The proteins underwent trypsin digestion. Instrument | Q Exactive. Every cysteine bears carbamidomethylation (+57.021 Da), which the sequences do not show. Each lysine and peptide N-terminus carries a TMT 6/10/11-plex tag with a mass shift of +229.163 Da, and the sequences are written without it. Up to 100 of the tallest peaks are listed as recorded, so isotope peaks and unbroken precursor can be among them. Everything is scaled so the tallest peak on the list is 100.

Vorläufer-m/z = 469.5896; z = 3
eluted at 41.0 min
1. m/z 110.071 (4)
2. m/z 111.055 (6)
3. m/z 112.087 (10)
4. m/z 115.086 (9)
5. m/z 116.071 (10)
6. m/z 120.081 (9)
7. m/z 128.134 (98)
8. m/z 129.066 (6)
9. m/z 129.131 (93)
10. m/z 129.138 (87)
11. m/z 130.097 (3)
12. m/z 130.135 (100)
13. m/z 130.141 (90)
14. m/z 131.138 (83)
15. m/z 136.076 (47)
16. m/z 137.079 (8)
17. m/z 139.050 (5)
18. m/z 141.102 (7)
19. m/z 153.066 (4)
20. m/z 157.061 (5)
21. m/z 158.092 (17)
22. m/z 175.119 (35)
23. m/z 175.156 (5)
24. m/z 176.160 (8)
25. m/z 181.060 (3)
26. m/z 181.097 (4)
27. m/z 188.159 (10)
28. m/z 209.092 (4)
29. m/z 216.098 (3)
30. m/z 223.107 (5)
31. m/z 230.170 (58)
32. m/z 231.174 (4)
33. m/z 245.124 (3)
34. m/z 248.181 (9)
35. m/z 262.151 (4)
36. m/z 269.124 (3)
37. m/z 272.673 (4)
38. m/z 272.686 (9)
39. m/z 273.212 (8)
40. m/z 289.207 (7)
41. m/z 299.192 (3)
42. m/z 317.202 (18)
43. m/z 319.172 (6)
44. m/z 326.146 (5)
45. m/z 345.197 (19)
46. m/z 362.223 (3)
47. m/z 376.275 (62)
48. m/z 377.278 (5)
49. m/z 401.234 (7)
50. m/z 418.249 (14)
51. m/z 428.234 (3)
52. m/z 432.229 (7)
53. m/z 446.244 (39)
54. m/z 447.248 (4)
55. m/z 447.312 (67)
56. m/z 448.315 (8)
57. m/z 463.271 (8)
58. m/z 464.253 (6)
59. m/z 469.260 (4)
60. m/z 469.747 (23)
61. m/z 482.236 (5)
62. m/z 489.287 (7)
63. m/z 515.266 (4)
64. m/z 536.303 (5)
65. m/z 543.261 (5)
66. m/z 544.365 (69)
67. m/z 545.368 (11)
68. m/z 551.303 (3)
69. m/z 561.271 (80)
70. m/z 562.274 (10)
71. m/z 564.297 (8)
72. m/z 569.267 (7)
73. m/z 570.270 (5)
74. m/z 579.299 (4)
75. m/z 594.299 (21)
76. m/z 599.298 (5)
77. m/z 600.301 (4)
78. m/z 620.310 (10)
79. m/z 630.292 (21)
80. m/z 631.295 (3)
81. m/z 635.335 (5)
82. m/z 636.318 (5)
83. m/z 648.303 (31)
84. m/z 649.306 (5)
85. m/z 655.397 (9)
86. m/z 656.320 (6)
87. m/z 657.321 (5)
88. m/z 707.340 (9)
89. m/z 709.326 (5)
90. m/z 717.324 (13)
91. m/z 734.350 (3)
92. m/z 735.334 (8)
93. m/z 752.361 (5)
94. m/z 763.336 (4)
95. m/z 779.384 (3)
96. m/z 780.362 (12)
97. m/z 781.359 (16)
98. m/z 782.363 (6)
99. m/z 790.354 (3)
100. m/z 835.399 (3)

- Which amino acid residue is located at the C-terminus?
  Lysine, written K.

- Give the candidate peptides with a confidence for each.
  SEN(deam)SSQPAK
Confidence: confident
Close rivals: nothing close

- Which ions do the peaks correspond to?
  reporter ion (130.135), reporter ion (128.134), reporter ion (129.131), reporter ion (130.141), reporter ion (129.138), reporter ion (131.138), b3+ (561.271), y3+ (544.365), y2+ (447.312), y1+ (376.275), intact tag (230.170), b2+ (446.244), b4+ (648.303), b4-H2O+ (630.292), b1+ (317.202), a2+ (418.249), b5-H2O+ (717.324), y3+ isotope (545.368), b3+ isotope (562.274), a4+ (620.310), a5+ (707.340), y3++ (272.686), y4-NH3+ (655.397), y2+ isotope (448.315), b5+ (735.334), a1+ (289.207), b4+ isotope (649.306), b3-H2O+ (543.261), y1+ isotope (377.278), b2+ isotope (447.248), intact tag isotope (231.174), b4-H2O+ isotope (631.295), internal SQ (216.098), b2-H2O+ (428.234)